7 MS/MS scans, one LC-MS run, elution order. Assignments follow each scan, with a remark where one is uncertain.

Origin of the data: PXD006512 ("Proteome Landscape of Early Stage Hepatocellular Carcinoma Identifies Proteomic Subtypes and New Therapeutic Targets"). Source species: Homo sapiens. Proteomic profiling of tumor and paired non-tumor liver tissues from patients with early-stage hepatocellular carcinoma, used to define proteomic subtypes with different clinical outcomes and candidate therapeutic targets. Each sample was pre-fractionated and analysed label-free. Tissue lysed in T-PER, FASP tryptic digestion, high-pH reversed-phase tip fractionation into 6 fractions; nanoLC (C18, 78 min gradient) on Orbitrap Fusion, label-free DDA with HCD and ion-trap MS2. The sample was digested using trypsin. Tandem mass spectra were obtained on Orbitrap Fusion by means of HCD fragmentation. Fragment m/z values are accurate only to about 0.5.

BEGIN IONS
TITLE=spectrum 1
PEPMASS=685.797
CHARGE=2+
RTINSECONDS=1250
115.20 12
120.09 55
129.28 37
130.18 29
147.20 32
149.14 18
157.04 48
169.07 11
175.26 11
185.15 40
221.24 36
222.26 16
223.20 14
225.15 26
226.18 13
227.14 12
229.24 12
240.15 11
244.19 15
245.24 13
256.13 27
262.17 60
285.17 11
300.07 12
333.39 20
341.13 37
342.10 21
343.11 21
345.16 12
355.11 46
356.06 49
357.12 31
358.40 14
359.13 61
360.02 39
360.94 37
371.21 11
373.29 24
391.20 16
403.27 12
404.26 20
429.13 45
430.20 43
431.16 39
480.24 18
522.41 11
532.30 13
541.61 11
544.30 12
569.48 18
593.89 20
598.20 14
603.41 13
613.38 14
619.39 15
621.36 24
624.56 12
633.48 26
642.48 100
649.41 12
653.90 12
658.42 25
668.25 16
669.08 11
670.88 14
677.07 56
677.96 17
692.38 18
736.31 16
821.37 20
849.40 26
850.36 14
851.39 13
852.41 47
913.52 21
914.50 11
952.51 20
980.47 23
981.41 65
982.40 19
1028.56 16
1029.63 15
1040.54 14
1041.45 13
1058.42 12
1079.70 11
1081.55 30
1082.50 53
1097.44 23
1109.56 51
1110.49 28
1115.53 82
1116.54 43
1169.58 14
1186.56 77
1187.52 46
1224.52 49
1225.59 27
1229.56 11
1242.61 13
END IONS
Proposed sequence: SPASDQQLMEDK, carrying a sodium ion in place of a proton (+21.982 Da) at an undetermined site [90%]
Protein: All-trans-retinol dehydrogenase [NAD(+)] ADH4 (ADH4, P08319); Organism: Homo sapiens
Annotation: [(147.20, "y1"), (157.04, "a2"), (185.15, "b2"), (244.19, "y2-18"), (256.13, "b3"), (262.17, "y2"), (343.11, "b4"), (391.20, "y3"), (480.24, "b5"), (522.41, "y4"), (593.89, "y10(2+)"), (642.48, "y11(2+)"), (677.07, "prec-18(2+)"), (736.31, "b7"), (849.40, "b8"), (850.36, "b8+i"), (952.51, "a9"), (980.47, "b9"), (1028.56, "y8"), (1109.56, "b10"), (1110.49, "b10+i"), (1115.53, "y9"), (1116.54, "y9+i"), (1186.56, "y10"), (1187.52, "y10+i"), (1224.52, "b11"), (1225.59, "b11+i")]

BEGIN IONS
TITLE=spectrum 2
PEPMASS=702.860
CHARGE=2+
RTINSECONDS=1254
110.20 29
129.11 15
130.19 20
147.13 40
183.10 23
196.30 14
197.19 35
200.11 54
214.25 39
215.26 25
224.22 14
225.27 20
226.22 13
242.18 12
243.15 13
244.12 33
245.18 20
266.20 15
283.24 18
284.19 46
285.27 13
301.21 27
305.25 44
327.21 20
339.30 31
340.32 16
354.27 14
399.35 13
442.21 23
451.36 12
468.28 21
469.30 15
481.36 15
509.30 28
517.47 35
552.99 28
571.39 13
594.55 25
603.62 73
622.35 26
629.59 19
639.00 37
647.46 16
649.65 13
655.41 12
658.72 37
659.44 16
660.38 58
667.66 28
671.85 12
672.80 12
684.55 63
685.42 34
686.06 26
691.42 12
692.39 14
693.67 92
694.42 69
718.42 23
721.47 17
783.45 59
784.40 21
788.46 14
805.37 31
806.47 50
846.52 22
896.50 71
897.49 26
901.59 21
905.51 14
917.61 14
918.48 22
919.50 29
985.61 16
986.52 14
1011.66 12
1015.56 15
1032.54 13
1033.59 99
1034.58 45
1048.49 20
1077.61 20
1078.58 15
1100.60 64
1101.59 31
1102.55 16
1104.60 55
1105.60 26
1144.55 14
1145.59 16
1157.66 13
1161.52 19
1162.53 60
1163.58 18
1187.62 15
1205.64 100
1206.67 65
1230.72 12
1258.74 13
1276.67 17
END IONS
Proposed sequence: AQTAHIVLEDGTK plus a sodium ion in place of a proton (+21.982 Da), site not determined [90%]
Protein: Carbamoyl-phosphate synthase [ammonia], mitochondrial (CPS1, P31327); Organism: Homo sapiens
Annotation: [(110.20, "imm(H)"), (129.11, "y1-18"), (147.13, "y1"), (183.10, "b2-17"), (200.11, "b2"), (283.24, "b3-18"), (284.19, "b3-17"), (301.21, "b3"), (305.25, "y3"), (354.27, "b4-18"), (481.36, "a5"), (509.30, "b5"), (517.47, "y9(2+)"), (552.99, "y10(2+)"), (571.39, "y5"), (603.62, "y11(2+)"), (622.35, "b6"), (684.55, "y6"), (685.42, "y6+i"), (693.67, "prec-18(2+)"), (721.47, "b7"), (783.45, "y7"), (784.40, "y7+i"), (896.50, "y8"), (897.49, "y8+i"), (985.61, "b9"), (1015.56, "y9-18"), (1033.59, "y9"), (1034.58, "y9+i"), (1100.60, "b10"), (1101.59, "b10+i"), (1104.60, "y10"), (1105.60, "y10+i"), (1157.66, "b11"), (1187.62, "y11-18"), (1205.64, "y11"), (1206.67, "y11+i"), (1258.74, "b12")]

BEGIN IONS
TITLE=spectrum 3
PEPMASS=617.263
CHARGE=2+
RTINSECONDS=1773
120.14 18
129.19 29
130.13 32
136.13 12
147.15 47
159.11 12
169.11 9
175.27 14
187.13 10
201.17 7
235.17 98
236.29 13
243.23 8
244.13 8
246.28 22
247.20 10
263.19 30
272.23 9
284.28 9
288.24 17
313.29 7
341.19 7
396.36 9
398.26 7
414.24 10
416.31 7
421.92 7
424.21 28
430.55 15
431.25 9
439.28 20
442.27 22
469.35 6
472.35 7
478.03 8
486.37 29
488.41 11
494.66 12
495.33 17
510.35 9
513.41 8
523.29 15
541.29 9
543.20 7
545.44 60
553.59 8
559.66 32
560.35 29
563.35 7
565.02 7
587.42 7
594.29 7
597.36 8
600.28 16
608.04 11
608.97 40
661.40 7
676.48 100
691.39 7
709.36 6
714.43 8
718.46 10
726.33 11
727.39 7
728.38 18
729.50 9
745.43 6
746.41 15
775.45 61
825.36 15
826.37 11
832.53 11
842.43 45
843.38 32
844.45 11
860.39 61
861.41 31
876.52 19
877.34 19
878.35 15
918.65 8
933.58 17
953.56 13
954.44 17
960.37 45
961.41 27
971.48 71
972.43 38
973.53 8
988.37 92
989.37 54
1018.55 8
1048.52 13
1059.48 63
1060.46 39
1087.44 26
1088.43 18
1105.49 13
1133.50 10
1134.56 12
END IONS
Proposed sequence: DFENSMNQVK, carrying a sodium ion in place of a proton (+21.982 Da) at an undetermined site [90%]
Protein: Enoyl-CoA delta isomerase 2 (ECI2, O75521); Organism: Homo sapiens
Annotation: [(120.14, "imm(F)"), (129.19, "y1-18"), (130.13, "y1-17"), (147.15, "y1"), (235.17, "a2"), (246.28, "y2"), (263.19, "b2"), (414.24, "b3"), (486.37, "y8(2+)"), (488.41, "y4"), (559.66, "y9(2+)"), (597.36, "b5-18"), (728.38, "b6-18"), (729.50, "b6-18+i"), (746.41, "b6"), (860.39, "b7"), (861.41, "b7+i"), (954.44, "y8-17"), (971.48, "y8"), (972.43, "y8+i"), (988.37, "b8"), (989.37, "b8+i"), (1087.44, "b9"), (1088.43, "b9+i")]

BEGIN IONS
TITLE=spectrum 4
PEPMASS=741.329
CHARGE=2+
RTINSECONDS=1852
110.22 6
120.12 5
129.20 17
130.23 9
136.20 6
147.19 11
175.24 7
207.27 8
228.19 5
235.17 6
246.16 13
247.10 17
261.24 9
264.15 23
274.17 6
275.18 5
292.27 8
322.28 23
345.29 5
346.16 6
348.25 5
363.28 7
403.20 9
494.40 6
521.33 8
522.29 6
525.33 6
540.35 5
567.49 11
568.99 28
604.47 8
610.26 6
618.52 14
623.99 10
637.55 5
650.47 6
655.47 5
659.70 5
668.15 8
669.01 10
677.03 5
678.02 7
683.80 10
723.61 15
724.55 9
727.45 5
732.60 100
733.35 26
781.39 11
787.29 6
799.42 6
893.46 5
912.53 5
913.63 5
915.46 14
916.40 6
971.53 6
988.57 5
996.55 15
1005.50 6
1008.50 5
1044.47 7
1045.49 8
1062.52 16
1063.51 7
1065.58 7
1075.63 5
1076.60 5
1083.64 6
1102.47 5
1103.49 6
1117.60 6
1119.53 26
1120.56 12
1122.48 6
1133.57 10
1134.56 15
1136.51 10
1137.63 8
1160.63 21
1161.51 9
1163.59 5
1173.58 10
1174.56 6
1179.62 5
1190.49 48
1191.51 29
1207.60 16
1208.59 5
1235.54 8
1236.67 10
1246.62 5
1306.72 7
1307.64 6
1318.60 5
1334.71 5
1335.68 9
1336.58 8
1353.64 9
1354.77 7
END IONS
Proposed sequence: QYAGFSTVEESNK and a sodium ion in place of a proton (+21.982 Da), position not fixed by the fragments [90%]
Protein: Methylmalonyl-CoA mutase, mitochondrial (MMUT, P22033); Organism: Homo sapiens
Annotation: [(120.12, "imm(F)"), (129.20, "y1-18"), (136.20, "imm(Y)"), (147.19, "y1"), (261.24, "y2"), (264.15, "a2"), (274.17, "b2-18"), (292.27, "b2"), (345.29, "b3-18"), (346.16, "b3-17"), (348.25, "y3"), (363.28, "b3"), (403.20, "b4-17"), (610.26, "y5-18"), (732.60, "prec-18(2+)"), (915.46, "y8"), (916.40, "y8+i"), (1005.50, "b9"), (1044.47, "y9-18"), (1045.49, "y9-17"), (1062.52, "y9"), (1063.51, "y9+i"), (1102.47, "y10-17"), (1119.53, "y10"), (1120.56, "y10+i"), (1134.56, "b10"), (1173.58, "y11-17"), (1174.56, "y11-17+i"), (1190.49, "y11"), (1191.51, "y11+i"), (1318.60, "b12-17"), (1335.68, "b12"), (1353.64, "y12"), (1354.77, "y12+i")]

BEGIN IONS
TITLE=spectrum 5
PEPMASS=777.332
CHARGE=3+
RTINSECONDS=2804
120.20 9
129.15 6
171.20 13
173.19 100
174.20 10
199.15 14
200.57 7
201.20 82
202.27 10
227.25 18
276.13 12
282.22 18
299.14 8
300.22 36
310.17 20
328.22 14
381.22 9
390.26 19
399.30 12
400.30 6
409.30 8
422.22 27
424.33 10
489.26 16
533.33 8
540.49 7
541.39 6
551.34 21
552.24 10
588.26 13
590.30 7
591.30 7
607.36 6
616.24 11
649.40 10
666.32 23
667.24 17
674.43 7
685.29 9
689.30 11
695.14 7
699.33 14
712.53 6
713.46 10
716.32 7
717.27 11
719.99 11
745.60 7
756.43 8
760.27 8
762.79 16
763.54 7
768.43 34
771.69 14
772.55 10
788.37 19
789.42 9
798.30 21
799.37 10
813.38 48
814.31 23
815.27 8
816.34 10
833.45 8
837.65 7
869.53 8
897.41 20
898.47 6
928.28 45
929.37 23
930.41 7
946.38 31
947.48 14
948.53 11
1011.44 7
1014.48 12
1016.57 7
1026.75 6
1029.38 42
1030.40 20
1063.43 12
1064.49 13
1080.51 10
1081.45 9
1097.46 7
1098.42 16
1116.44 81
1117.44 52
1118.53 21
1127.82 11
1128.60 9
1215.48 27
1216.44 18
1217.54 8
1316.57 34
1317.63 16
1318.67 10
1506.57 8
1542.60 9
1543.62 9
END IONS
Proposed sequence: TVVVN(deam)C(cam)NPETVSTDFDEC(cam)DK [70%]; else TVVVNC(cam)N(deam)PETVSTDFDEC(cam)DK [30%]
Positional isomers that this scan does not fully resolve.
Protein: Carbamoyl-phosphate synthase [ammonia], mitochondrial (CPS1, P31327); Organism: Homo sapiens
Annotation, taking the likeliest candidate: [(120.20, "imm(F)"), (129.15, "y1-18"), (173.19, "a2"), (201.20, "b2"), (276.13, "y4(2+)"), (282.22, "b3-18"), (300.22, "b3"), (381.22, "b4-18"), (399.30, "b4"), (422.22, "y3"), (533.33, "y4-18"), (551.34, "y4"), (552.24, "y4+i"), (666.32, "y5"), (674.43, "b6"), (788.37, "b7"), (789.42, "b7+i"), (813.38, "y6"), (814.31, "y6+i"), (928.28, "y7"), (929.37, "y7+i"), (946.38, "b17-18(2+) or b17-17(2+)"), (1011.44, "y8-18"), (1014.48, "b9"), (1029.38, "y8"), (1030.40, "y8+i"), (1097.46, "b10-18"), (1098.42, "y9-18"), (1116.44, "y9"), (1117.44, "y9+i"), (1215.48, "y10"), (1216.44, "y10+i"), (1316.57, "y11"), (1317.63, "y11+i"), (1542.60, "y13"), (1543.62, "y13+i")]

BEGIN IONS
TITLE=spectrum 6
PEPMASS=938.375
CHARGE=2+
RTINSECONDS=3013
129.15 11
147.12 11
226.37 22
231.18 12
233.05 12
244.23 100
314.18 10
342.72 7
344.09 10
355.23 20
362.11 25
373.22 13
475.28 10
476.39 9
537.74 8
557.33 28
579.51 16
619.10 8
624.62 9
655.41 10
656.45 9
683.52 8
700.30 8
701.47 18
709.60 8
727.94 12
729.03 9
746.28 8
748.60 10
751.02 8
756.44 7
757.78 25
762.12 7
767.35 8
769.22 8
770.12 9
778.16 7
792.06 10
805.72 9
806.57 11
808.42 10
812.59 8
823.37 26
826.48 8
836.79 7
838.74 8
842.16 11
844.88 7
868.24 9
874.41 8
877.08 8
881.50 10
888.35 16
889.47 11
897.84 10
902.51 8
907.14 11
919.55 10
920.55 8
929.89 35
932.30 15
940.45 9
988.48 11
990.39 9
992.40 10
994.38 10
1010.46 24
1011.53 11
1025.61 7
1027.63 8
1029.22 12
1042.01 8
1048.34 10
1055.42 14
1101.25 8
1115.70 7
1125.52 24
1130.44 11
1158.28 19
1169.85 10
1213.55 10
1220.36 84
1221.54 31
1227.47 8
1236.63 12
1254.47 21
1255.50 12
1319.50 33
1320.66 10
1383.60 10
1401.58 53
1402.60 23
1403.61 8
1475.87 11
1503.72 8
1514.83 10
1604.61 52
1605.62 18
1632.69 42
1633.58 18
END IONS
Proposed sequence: DDMIFEDC(cam)GDVPSEPK plus a sodium ion in place of a proton (+21.982 Da), site not determined [90%]
Protein: Sodium/potassium-transporting ATPase subunit beta-1 (ATP1B1, P05026); Organism: Homo sapiens
Annotation: [(129.15, "y1-18"), (147.12, "y1"), (231.18, "b2"), (244.23, "y2"), (344.09, "b3-18"), (355.23, "y3-18"), (362.11, "b3"), (373.22, "y3"), (475.28, "b4"), (557.33, "y5"), (656.45, "y6"), (701.47, "y12(2+)"), (823.37, "y14(2+)"), (888.35, "b7"), (889.47, "b7+i"), (988.48, "y9"), (1048.34, "b8"), (1125.52, "y10"), (1220.36, "b10"), (1221.54, "b10+i"), (1254.47, "y11"), (1255.50, "y11+i"), (1319.50, "b11"), (1320.66, "b11+i"), (1383.60, "y12-18"), (1401.58, "y12"), (1402.60, "y12+i"), (1503.72, "b13"), (1604.61, "a14"), (1632.69, "b14"), (1633.58, "b14+i")]

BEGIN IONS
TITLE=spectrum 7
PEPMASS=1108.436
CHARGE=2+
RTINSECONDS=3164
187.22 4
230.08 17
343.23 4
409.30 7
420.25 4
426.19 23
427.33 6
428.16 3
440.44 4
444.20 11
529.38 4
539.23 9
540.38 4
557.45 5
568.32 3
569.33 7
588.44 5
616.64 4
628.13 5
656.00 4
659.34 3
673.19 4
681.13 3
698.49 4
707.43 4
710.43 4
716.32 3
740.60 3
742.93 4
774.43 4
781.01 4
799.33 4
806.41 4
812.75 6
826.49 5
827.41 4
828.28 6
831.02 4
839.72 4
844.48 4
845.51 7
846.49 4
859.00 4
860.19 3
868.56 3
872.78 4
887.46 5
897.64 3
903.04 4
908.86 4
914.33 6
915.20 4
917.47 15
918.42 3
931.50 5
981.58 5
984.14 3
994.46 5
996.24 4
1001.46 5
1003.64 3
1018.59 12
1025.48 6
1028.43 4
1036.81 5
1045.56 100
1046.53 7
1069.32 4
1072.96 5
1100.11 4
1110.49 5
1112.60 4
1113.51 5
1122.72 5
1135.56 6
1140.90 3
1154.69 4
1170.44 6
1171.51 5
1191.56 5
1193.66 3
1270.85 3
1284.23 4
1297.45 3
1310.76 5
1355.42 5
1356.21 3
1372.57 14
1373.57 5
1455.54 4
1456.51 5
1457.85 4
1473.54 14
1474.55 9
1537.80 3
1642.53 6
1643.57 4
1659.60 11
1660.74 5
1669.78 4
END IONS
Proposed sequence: DNLTLWTSDQQDDDGGEGNN with a sodium ion in place of a proton (+21.982 Da); the site is not settled [90%]
Protein: 14-3-3 protein gamma (YWHAG, P61981); Organism: Homo sapiens
Annotation: [(230.08, "b2"), (343.23, "b3"), (426.19, "b4-18"), (444.20, "b4"), (529.38, "a5"), (539.23, "b5-18"), (557.45, "b5"), (799.33, "y8"), (826.49, "b7-18"), (844.48, "b7"), (914.33, "y9"), (915.20, "y9+i"), (931.50, "b8"), (1018.59, "a9"), (1028.43, "b9-18"), (1046.53, "b9"), (1170.44, "y11"), (1171.51, "y11+i"), (1355.42, "y13-17"), (1372.57, "y13"), (1373.57, "y13+i"), (1455.54, "y14-18"), (1456.51, "y14-17"), (1473.54, "y14"), (1474.55, "y14+i"), (1659.60, "y15"), (1660.74, "y15+i"), (1669.78, "b14")]